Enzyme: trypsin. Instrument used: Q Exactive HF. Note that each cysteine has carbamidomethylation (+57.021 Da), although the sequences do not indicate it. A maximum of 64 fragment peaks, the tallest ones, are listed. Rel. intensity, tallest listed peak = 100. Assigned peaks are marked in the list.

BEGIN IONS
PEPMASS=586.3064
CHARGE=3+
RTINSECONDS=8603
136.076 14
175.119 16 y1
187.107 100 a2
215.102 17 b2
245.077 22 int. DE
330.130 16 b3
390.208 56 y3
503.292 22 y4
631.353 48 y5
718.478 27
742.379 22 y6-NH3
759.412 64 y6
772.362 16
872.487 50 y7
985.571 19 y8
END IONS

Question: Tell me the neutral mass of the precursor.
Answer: 1755.897 Da; that is (m/z − 1.00728) times 3.

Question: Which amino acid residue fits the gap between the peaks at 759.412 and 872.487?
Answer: The interval measures 113.075 and matches leucine or isoleucine (L/I), residue mass 113.084.

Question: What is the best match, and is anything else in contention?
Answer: DVDEIEALLQQITNR
How sure: 0.99

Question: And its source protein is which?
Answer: Transcriptional repressor NrdR (nrdR, Q8DS88), residues 136 to 150.

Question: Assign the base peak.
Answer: You are looking at a2 at m/z 187.107, which corresponds to the first 2 residues (DV), charge 1+, minus CO.